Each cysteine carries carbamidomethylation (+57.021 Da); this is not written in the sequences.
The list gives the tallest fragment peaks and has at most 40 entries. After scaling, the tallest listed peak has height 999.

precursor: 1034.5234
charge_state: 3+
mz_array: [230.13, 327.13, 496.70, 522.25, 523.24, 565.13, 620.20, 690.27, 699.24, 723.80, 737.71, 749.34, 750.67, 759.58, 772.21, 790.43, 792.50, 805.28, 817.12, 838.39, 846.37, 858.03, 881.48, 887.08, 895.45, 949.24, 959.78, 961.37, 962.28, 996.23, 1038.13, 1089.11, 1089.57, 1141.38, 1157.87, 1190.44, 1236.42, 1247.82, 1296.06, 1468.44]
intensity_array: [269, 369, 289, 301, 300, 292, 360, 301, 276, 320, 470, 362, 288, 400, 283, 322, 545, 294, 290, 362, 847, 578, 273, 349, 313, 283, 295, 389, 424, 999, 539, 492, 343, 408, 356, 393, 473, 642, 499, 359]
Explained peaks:
y7	749.34
y14 2+	790.43
b8-NH3	805.28
y9	961.37
y10	1089.57
y21 2+	1190.44
Possible sequences: {"LGNPINNVYNNTAHLITYKPDGEDTLSK": "60%", "something else": "40%"}
Observed mass: 3100.548 Da

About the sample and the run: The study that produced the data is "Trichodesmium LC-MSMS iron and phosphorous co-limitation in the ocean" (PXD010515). Sample from Trichodesmium erythraeum IMS101. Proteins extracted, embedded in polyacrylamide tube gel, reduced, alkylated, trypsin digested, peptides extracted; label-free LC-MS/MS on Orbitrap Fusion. Recorded for this sample: strain: IMS101. The peptides come from proteins digested with trypsin. The instrument used was Orbitrap Fusion. Low-resolution MS/MS; allow 0.5 m/z on fragment masses.